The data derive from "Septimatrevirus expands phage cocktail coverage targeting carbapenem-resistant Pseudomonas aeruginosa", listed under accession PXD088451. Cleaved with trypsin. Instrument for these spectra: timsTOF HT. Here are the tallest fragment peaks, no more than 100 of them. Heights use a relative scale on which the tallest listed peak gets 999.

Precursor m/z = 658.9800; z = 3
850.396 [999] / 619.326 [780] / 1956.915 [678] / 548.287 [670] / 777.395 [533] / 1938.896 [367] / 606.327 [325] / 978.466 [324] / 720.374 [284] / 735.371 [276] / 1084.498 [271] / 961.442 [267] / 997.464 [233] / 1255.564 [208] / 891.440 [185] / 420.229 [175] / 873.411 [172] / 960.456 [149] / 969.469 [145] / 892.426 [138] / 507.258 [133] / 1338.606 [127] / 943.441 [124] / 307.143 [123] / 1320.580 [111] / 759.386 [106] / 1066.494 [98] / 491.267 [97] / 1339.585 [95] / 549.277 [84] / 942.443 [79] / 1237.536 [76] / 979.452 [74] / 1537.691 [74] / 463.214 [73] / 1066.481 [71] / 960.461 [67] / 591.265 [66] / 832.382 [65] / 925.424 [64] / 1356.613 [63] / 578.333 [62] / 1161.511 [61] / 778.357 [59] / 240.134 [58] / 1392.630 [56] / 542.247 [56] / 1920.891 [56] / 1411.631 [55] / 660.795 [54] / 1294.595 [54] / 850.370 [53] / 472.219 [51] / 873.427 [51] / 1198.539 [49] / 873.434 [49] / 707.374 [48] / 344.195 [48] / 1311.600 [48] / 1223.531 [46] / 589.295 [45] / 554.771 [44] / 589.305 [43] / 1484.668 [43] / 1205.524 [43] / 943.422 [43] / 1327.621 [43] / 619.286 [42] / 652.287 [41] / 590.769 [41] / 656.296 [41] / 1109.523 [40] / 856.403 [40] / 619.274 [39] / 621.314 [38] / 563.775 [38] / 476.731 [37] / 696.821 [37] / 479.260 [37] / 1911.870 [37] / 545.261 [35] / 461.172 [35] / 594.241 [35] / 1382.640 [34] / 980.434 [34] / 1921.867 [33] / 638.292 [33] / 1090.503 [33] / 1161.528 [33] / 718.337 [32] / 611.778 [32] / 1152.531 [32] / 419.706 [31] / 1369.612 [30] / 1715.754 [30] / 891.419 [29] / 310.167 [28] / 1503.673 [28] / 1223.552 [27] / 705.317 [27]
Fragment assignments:
307.14 → y2 +C[+57.0215]K
420.23 → y3 +L
491.27 → y4 +A
548.29 → y5 +G
619.33 → y6 +A
310.17 → y6^2+
720.37 → y7 +T
777.40 → y8 +G
891.44 → y9 +N
978.47 → y10 +S
1369.61 → y13 +EDF
344.20 → b3 +AK[+57.0215]S
507.26 → b4 +Y
606.33 → b5 +V
735.37 → b6 +E
850.40 → b7 +D
997.46 → b8 +F
1084.50 → b9 +S
1198.54 → b10 +N
1255.56 → b11 +G
1356.61 → b12 +T
1484.67 → b14 +AG
778.36 → b15^2+ +A
759.39 → y8-18
873.43 → y9-18
960.46 → y10-18
961.44 → y10-17
1223.53 → y12-17
611.78 → y12-18^2+
943.44 → y17-18^2+
240.13 → b2-17
589.30 → b5-17
718.34 → b6-17
832.38 → b7-18
979.45 → b8-18
980.43 → b8-17
1066.48 → b9-18
590.77 → b10-18^2+
591.27 → b10-17^2+
619.27 → b11-18^2+
1338.61 → b12-18
1339.59 → b12-17
705.32 → b13-18^2+
1537.69 → b15-18
479.26 → a4
578.33 → a5
707.37 → a6
969.47 → a8
Putative IDs:
* AK[+57.0215]SYVEDFSNGTAGALC[+57.0215]K, 0.70
* [+57.0215]-AKSYVEDFSNGTAGALC[+57.0215]K, 0.05
Precursor neutral mass: 1973.918 Da